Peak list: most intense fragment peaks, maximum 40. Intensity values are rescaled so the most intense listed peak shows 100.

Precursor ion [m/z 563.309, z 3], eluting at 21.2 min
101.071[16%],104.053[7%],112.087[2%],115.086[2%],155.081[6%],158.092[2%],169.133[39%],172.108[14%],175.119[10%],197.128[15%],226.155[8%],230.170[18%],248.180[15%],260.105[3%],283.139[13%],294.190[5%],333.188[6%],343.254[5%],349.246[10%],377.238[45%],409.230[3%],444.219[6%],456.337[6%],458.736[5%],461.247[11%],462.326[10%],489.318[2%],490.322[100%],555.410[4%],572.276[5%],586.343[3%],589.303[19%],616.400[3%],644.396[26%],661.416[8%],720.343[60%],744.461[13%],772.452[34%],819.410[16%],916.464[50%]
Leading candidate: [TMT6plex]-FLPGQPVMQQGTR, probability 0.99
Modified residues: a TMT 6/10/11-plex tag on the N-terminus; Molecular formula: C72[13C]4H123N20[15N]O20S; Matched intensity: 88%; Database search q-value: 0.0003; Precursor neutral mass: 1686.905 Da; Residues the ladder does not order: P3-G4, G11-T12
Annotated peaks: 101.071 Imm-Q; 104.053 Imm-M; 112.087 Imm-R-17; 155.081 internal PG; 158.092 y1-17; 169.133 internal PV-28; 175.119 y1; 197.128 internal PV; 230.170 whole tag; 260.105 internal MQ; 283.139 internal PGQ; 333.188 y3; 349.246 a1; 377.238 b1; 444.219 y4-17; 458.736 y8(2+); 461.247 y4; 462.326 a2; 490.322 b2; 572.276 y5-17; 589.303 y5; 616.400 a4; 644.396 b4; 720.343 y6; 744.461 a5; 772.452 b5; 819.410 y7; 916.464 y8

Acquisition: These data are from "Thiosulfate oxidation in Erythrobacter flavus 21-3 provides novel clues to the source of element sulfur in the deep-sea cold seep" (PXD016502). Species sampled: Qipengyuania flava. The study asks how the cold-seep bacterium Erythrobacter flavus 21-3, which lacks the Sox complex, oxidises thiosulfate and makes zero-valent sulfur. TMT proteomics compared cells grown in 2216E medium with or without 40 mM thiosulfate, harvested at 18 h and 36 h, in three biological replicates. Candidate genes were then tested with knockout mutants. Recorded for this sample: strain: 21-3; genome: CP032228; material: cells; genotype: wild type; medium: 2216E marine broth in artificial seawater. Proteins were proteolysed with trypsin. These are HCD spectra acquired on Q Exactive Plus.